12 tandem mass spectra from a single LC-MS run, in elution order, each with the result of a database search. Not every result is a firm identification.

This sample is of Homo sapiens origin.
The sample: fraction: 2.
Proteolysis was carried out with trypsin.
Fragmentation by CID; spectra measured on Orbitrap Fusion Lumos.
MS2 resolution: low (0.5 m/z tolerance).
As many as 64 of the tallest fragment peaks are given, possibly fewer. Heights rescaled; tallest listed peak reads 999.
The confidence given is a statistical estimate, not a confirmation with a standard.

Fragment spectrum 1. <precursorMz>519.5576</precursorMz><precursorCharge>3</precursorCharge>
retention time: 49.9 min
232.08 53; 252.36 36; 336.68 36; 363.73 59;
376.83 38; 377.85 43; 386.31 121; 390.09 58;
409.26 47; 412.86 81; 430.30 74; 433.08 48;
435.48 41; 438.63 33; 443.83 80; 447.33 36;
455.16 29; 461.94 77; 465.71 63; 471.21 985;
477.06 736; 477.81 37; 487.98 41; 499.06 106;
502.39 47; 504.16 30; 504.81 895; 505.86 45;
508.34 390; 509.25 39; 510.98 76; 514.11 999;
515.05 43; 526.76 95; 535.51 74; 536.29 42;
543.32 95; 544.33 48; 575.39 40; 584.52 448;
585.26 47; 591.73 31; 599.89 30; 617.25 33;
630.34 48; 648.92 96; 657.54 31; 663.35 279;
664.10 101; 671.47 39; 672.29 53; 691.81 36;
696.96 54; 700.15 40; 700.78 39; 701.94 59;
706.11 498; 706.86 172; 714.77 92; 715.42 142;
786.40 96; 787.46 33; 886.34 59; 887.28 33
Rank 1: (tmt)-EALQDVEDENQ plus a calcium ion in place of two protons (+37.947 Da), site not determined 90%
Fragment assignments: {"706.11": "b10^2", "584.52": "b8^2", "648.92": "b9^2", "786.40": "b5", "543.32": "b3", "526.76": "b7^2", "430.30": "b2", "886.34": "y7", "390.09": "y3", "672.29": "y5", "671.47": "b4", "887.28": "y7+i", "787.46": "b5+i"}

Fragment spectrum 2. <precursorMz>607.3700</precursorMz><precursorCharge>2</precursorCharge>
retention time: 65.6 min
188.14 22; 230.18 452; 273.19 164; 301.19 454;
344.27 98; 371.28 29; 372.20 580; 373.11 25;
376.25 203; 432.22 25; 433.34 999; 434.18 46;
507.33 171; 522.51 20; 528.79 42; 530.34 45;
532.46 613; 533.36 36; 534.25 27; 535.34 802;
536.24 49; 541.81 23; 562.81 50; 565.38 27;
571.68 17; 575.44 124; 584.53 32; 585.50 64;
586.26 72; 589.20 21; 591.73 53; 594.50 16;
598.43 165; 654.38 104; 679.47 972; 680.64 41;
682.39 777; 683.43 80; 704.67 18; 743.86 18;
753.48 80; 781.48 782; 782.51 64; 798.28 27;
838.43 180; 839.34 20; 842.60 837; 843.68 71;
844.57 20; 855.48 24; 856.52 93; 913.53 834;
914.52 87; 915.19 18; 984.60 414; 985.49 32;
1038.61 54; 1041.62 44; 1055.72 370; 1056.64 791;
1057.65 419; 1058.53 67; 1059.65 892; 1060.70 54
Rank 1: (tmt)-AAYFVGK(tmt) 99%
Intensity explained: 67% | Cleavages seen: 6 of 6 | Stretches of unproven order: none
Fragment assignments: {"433.34": "y2", "679.47": "y4", "842.60": "y5", "913.53": "y6", "535.34": "b3", "781.48": "b5", "682.39": "b4", "532.46": "y3", "372.20": "b2", "301.19": "b1", "376.25": "y1", "838.43": "b6", "507.33": "a3", "598.43": "precursor-H2O^2", "273.19": "a1", "654.38": "a4", "344.27": "a2", "914.52": "y6+i", "753.48": "a5", "683.43": "b4+i", "843.68": "y5+i", "782.51": "b5+i", "536.24": "b3+i", "434.18": "y2+i", "680.64": "y4+i", "533.36": "y3+i", "373.11": "b2+i", "839.34": "b6+i"}

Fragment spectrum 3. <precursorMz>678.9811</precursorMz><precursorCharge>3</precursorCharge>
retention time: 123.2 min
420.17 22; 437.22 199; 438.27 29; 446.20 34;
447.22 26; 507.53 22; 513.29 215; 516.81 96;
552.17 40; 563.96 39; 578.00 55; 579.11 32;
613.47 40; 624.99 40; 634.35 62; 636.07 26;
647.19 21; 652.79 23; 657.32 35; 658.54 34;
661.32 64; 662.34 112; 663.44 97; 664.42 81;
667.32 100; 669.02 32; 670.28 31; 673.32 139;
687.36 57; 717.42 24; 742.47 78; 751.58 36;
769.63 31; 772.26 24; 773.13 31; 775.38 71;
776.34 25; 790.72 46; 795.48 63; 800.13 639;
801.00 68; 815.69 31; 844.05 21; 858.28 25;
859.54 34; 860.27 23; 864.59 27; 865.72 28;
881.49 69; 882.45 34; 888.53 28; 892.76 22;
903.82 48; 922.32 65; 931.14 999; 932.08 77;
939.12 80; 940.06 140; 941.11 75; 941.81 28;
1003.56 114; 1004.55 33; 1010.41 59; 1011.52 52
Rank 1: (tmt)-SESELIDELSEDFDR with a sodium ion in place of a proton (+21.982 Da) (unlocalised) 90%
Fragment assignments: {"931.14": "b14^2", "800.13": "b12^2", "437.22": "y3", "673.32": "precursor-H2O^3", "1003.56": "b7", "662.34": "b4", "667.32": "b10^2", "516.81": "y8^2", "775.38": "b5", "552.17": "y4", "446.20": "b2", "1004.55": "b7+i", "438.27": "y3+i", "888.53": "b6", "776.34": "b5+i"}

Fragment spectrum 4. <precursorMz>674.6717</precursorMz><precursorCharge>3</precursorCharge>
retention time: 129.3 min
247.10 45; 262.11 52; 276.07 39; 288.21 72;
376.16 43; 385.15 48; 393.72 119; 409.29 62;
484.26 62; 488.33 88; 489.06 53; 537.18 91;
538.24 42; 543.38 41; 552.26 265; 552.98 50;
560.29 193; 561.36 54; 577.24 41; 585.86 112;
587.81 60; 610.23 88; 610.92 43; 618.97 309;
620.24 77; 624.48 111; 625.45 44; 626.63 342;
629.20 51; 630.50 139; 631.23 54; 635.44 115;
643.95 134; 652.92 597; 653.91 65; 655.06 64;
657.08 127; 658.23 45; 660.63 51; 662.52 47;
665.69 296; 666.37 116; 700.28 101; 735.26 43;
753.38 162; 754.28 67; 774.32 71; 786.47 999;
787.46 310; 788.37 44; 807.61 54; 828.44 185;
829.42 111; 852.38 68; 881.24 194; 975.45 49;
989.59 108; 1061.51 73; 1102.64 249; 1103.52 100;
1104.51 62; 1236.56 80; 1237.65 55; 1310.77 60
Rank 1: (tmt)-ASGDLIPWTVSEQFQD 99%
Intensity explained: 43% | Cleavages seen: 8 of 15 | Stretches of unproven order: A1-D4, P7-T9, Q15-D16
Fragment assignments: {"786.47": "b6", "626.63": "b10-H2O^2", "787.46": "b6+i", "881.24": "b14^2", "560.29": "b4", "753.38": "y6", "393.72": "b6^2", "666.37": "y5", "635.44": "b10^2", "585.86": "b9^2", "537.18": "y4", "1236.56": "y10", "852.38": "y7", "754.28": "y6+i", "409.29": "y3", "1237.65": "y10+i", "561.36": "b4+i", "807.61": "b13^2", "262.11": "y2", "735.26": "y6-H2O", "538.24": "y4+i"}

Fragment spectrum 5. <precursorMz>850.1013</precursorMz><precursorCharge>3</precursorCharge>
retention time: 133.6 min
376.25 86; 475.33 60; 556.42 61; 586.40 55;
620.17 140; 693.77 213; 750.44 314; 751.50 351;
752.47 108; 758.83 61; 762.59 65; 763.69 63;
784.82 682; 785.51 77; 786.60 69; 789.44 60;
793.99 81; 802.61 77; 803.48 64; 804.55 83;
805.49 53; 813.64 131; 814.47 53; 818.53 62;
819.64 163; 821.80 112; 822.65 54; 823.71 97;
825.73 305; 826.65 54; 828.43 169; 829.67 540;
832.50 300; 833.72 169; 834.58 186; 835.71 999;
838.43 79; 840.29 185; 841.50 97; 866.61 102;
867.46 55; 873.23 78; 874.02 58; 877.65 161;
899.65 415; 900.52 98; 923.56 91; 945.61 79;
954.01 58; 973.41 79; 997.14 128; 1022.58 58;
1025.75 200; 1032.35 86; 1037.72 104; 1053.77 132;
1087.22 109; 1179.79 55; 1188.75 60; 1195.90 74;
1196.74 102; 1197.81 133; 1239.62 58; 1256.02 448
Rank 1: no reliable match

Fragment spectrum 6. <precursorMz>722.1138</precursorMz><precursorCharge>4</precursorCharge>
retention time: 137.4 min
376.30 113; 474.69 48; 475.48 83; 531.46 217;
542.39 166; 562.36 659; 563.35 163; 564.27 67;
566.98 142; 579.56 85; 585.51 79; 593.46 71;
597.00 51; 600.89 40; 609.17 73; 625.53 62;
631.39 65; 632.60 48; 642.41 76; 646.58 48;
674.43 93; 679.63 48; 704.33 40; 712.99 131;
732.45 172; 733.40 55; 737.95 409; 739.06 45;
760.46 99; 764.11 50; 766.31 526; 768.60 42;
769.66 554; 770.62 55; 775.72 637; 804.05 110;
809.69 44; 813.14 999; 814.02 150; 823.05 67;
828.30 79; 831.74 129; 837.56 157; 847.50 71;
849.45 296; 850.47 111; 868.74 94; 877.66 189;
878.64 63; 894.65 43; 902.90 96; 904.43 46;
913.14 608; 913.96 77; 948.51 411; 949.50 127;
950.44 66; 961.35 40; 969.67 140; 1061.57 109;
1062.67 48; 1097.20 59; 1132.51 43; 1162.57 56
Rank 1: (tmt)-IDFEDVIAEPEGTHSFDGIWK(tmt) with a sodium ion in place of a proton (+21.982 Da) (unlocalised) 90%
Fragment assignments: {"813.14": "y12^2", "562.36": "y2", "913.14": "y14^2", "948.51": "b6", "849.45": "b5", "531.46": "b7^2", "877.66": "y13^2", "732.45": "y4", "542.39": "y12^3", "563.35": "y2+i", "566.98": "b8^2", "969.67": "y15^2", "949.50": "b6+i", "376.30": "y1", "850.47": "b5+i", "804.05": "y12-H2O^2 or y19-H2O^3", "1061.57": "b7", "902.90": "b14^2", "847.50": "y5", "1162.57": "b19^2", "733.40": "y4+i", "1062.67": "b7+i"}

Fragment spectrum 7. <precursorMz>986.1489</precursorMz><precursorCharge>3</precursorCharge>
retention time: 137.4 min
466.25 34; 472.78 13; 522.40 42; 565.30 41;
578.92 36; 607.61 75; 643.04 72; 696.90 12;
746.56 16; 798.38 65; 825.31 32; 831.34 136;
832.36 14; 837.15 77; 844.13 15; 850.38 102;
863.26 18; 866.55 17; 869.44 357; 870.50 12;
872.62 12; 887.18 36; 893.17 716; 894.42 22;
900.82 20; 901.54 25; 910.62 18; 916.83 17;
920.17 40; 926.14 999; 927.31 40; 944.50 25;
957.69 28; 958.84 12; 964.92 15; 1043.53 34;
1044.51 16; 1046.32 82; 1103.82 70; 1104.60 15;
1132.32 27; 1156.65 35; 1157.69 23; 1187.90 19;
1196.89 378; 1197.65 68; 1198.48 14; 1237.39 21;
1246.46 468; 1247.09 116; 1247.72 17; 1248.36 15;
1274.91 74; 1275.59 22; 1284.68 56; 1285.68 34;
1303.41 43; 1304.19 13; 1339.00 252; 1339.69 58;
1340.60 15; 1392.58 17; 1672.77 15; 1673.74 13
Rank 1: (tmt)-DGWQDIVIGAPQYFDRDGEVGGAVY 99%
Intensity explained: 34% | Cleavages seen: 12 of 24 | Stretches of unproven order: D1-D5, G9-R16, V24-Y25
Fragment assignments: {"1246.46": "b20^2", "1196.89": "b19^2", "1339.00": "b23^2", "831.34": "b5", "1046.32": "b16^2", "1274.91": "b21^2", "1103.82": "b17^2", "1303.41": "b22^2", "565.30": "y6", "1156.65": "b8", "466.25": "y5", "1043.53": "b7", "957.69": "y18^2", "1132.32": "b18^2", "944.50": "b6", "1157.69": "b8+i", "1044.51": "b7+i", "832.36": "b5+i"}

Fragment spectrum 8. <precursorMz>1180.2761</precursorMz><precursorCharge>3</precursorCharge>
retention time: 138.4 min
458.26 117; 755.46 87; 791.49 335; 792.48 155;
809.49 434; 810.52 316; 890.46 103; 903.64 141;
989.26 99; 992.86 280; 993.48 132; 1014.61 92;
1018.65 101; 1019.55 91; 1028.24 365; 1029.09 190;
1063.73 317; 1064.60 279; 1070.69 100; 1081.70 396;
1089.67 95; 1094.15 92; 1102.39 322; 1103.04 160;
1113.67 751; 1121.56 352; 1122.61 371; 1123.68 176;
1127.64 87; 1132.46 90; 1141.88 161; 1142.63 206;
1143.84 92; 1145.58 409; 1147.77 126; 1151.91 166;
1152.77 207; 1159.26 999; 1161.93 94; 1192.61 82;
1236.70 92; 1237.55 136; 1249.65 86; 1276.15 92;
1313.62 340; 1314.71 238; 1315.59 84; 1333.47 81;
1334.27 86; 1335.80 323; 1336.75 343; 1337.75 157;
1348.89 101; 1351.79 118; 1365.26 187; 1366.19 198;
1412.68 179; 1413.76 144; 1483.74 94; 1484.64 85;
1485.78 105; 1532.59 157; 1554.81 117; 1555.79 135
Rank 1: (tmt)-FVFSVPQMAVPEGDLHAAVGAPVM(ox)SPLSPGER via the M+1 peak 85%
Intensity explained: 38% | Cleavages seen: 11 of 31 | Stretches of unproven order: F1-V5, P6-A9, P11-H16, A21-M24, P26-S28, P29-R32
Fragment assignments: {"809.49": "b5", "1028.24": "b17^2", "1313.62": "y13", "791.49": "b5-H2O", "1335.80": "b10", "1102.39": "y22^2", "1063.73": "b18^2", "992.86": "b16^2", "1314.71": "y13+i", "1365.26": "y27^2", "1412.68": "y14", "1151.91": "y23^2", "1141.88": "b20^2", "792.48": "b5-H2O+i", "1413.76": "y14+i", "1555.79": "y16+i", "458.26": "y4", "1554.81": "y16", "1348.89": "b24^2", "989.26": "y20^2 or y9", "1483.74": "y15", "1236.70": "b9", "755.46": "y7", "1484.64": "y15+i"}

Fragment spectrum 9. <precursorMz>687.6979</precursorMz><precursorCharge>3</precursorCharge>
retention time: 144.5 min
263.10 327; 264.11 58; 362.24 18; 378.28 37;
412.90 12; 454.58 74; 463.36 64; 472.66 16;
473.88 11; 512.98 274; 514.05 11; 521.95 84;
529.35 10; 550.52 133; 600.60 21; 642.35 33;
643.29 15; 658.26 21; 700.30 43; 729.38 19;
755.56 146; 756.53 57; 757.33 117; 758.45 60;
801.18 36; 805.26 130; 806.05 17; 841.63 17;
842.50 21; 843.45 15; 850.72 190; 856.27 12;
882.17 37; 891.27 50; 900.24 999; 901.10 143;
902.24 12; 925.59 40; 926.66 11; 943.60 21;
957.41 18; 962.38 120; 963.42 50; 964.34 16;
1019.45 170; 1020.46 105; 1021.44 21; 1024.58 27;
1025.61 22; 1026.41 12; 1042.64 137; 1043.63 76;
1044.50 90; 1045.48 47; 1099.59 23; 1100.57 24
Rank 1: (tmt)-AEVLISTVGPEDC(cam)VVPF 99%
Intensity explained: 72% | Cleavages seen: 9 of 16 | Stretches of unproven order: A1-V3, P10-V14, P16-F17
Fragment assignments: {"900.24": "b15^2", "263.10": "y2", "512.98": "b8-H2O^2", "850.72": "b14^2", "1019.45": "y9", "755.56": "b5", "1042.64": "b8", "550.52": "b9^2", "962.38": "y8", "1020.46": "y9+i", "521.95": "b8^2", "1043.63": "b8+i", "756.53": "b5+i", "963.42": "y8+i", "925.59": "b7-H2O", "642.35": "b4", "1024.58": "b8-H2O", "1100.57": "y10-H2O", "1099.59": "b9", "1025.61": "b8-H2O+i", "842.50": "b6", "943.60": "b7", "362.24": "y3", "643.29": "b4+i", "926.66": "b7-H2O+i", "529.35": "b3"}

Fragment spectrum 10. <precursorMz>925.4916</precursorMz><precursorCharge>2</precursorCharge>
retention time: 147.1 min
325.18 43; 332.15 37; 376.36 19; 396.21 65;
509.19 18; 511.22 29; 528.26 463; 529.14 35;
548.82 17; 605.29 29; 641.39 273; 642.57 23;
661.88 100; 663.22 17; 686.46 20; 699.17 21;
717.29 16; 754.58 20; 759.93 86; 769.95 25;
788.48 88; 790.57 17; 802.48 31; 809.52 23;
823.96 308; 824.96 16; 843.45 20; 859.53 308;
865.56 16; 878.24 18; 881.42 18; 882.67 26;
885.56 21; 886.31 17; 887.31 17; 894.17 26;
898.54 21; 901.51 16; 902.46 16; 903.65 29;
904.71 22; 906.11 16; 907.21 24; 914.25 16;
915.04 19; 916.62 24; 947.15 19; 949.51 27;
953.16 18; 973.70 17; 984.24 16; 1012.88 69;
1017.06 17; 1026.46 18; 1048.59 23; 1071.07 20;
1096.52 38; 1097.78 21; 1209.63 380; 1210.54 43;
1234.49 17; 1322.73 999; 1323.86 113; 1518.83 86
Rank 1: (tmt)-LAMQEFM(ox)ILPVGAAN 90%
Intensity explained: 60% | Cleavages seen: 6 of 14 | Stretches of unproven order: L1-E5, P10-V11, G12-N15
Fragment assignments: {"1322.73": "b9", "528.26": "y6", "1209.63": "b8", "641.39": "y7", "1323.86": "b9+i", "1518.83": "b11", "396.21": "b2-H2O", "1210.54": "b8+i", "1096.52": "b7", "332.15": "y4", "529.14": "y6+i", "802.48": "b5", "511.22": "y6-NH3", "949.51": "b6", "916.62": "precursor-H2O^2", "642.57": "y7+i", "1048.59": "y10"}

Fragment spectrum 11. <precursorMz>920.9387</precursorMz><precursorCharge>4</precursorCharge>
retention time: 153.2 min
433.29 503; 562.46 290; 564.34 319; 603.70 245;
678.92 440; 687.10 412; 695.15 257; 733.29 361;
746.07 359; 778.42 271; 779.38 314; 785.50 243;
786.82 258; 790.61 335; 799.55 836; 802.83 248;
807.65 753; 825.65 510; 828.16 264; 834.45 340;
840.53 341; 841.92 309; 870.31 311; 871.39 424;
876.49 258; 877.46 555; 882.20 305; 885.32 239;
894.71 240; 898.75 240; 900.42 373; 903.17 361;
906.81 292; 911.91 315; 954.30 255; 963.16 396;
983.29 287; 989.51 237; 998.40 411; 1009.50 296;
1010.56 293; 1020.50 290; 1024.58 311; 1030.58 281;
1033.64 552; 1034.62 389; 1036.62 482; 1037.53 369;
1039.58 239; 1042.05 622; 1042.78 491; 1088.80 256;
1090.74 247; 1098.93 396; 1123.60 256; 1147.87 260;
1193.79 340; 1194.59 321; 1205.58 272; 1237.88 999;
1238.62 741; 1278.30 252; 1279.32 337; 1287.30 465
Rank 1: (tmt)-VFAWGMGTNYQLGTGQDEDAWSPVEM(ox)MGK(tmt) via the M+1 peak 75% or (tmt)-VFAWGMGTNYQLGTGQDEDAWSPVEMM(ox)GK(tmt) via the M+1 peak 10%
Fragment assignments for the first candidate: {"1042.05": "y17^2", "433.29": "y2", "1036.62": "y7", "963.16": "y15^2", "1098.93": "y18^2", "1037.53": "y7+i", "733.29": "b4", "840.53": "y5", "1193.79": "b9", "1279.32": "b21^2", "790.61": "b5", "564.34": "y3", "906.81": "b15^2", "562.46": "y8^2", "828.16": "b13^2", "1123.60": "y8"}

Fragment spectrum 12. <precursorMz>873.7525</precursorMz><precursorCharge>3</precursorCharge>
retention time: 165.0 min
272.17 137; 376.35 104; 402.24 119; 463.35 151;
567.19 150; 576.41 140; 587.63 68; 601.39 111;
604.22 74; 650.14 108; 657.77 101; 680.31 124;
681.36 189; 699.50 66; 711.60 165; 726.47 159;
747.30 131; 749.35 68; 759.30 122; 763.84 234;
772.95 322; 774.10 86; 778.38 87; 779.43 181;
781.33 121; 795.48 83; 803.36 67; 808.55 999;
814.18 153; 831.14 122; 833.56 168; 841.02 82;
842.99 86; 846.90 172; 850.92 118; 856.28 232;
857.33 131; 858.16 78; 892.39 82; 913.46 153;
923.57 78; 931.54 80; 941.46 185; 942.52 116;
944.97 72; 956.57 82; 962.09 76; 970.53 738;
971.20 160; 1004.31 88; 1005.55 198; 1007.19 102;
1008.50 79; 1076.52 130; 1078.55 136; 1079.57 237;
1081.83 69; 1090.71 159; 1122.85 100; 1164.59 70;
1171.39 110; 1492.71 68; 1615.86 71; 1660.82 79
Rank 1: (tmt)-GC(triox)ELVDLADEVASVYQSYQPR 85%
Intensity explained: 28% | Cleavages seen: 9 of 20 | Stretches of unproven order: G1-E3, D6-A8, D9-V11, S13-V14, Q16-Q19, P20-R21
Fragment assignments: {"970.53": "y17^2", "941.46": "y7", "779.43": "b5", "711.60": "b11^2", "567.19": "b3", "272.17": "y2", "1078.55": "b8", "747.30": "b12^2", "680.31": "b4", "831.14": "b14-H2O^2", "781.33": "b13-H2O^2", "942.52": "y7+i", "778.38": "y6", "1660.82": "b14-H2O", "923.57": "y7-H2O", "1492.71": "b12"}